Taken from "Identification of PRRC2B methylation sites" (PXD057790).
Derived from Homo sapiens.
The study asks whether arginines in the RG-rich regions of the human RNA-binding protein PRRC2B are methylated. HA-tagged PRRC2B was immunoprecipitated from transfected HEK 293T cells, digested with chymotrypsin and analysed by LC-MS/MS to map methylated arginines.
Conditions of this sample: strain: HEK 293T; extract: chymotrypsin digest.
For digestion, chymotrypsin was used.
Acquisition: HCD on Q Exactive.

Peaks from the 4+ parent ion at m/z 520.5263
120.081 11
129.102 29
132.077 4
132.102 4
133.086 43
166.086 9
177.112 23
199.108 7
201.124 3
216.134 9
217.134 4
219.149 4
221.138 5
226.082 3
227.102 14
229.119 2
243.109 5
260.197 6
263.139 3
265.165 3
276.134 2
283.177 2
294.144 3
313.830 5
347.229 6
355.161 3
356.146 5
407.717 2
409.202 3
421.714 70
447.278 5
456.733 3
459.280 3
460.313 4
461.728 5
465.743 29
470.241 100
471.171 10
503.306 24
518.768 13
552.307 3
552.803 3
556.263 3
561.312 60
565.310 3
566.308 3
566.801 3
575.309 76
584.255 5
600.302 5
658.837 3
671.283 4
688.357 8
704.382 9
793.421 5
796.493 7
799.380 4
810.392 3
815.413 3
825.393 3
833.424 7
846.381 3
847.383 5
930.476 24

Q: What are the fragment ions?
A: 132.102 (y(1)); 199.108 (internal EP-CO); 201.124 (internal LS); 216.134 (internal SK); 227.102 (internal EP); 229.119 (internal DL); 260.197 (y(2)); 313.830 (b(8)+++); 347.229 (y(3)); 356.146 (internal PEE); 421.714 (b(7)++); 456.733 (y(8)-H2O++); 460.313 (y(4)); 461.728 (b(8)-NH3++); 465.743 (y(8)++); 470.241 (b(8)++); 471.171 (internal PEED); 518.768 (b(9)++); 566.308 (b(10)-H2O++); 566.801 (b(10)-NH3++); 575.309 (b(10)++); 584.255 (internal PEEDL); 671.283 (internal PEEDLS); 688.357 (b(12)++); 704.382 (y(6)); 810.392 (b(14)++); 815.413 (y(7)-H2O); 825.393 (b(7)-NH3); 833.424 (y(7)); 930.476 (y(8))

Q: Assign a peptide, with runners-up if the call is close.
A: QRQSRGEPPLPEEDLSKL (high, 99%)

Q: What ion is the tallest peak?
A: m/z 470.241 represents b(8)++, namely the first 8 residues (QRQSRGEP), charge 2+.

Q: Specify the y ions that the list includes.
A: y1, y2, y3, y4, y6, y7 and y8.

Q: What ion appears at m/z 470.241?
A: The m/z 470.241 peak is b(8)++, meaning the first 8 residues (QRQSRGEP), charge 2+.